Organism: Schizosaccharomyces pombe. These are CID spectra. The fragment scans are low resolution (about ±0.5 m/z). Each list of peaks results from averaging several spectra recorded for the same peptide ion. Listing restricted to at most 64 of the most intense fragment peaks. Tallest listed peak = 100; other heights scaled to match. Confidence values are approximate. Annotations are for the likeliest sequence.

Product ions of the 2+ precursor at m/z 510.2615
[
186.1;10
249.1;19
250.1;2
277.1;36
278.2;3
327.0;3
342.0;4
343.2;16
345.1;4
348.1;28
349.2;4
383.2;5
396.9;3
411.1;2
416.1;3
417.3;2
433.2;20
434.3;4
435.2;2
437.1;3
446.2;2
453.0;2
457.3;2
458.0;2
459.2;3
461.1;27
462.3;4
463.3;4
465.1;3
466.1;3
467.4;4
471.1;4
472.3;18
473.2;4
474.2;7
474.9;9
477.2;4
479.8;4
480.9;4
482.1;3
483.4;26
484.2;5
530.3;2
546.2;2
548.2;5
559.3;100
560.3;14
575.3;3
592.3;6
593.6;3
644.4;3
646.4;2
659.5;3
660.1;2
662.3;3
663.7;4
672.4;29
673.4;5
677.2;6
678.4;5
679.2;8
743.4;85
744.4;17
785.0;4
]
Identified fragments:
343.2	y3 +PAR
472.3	y4 +E
559.3	y5 +S
672.4	y6 +I
743.4	y7 +A
277.1	b2 +FE
348.1	b3 +A
461.1	b4 +I
548.2	b5 +S
530.3	b5-18
249.1	a2
433.2	a4
462.3	b4 isotope
473.2	y4 isotope
560.3	y5 isotope
673.4	y6 isotope
744.4	y7 isotope
Match: FEAISEPAR, 99%
Modified residues: none; Elemental formula: C45H70N12O15; Theoretical neutral mass: 1018.5084 Da; Share of listed intensity explained: 68%; Bonds covered: 5 of 8; Protein match: Eukaryotic translation initiation factor 2A (SPBC4B4.04, O74965); Protein's organism: Schizosaccharomyces pombe; Order taken from the database: F1-E2, P7-R9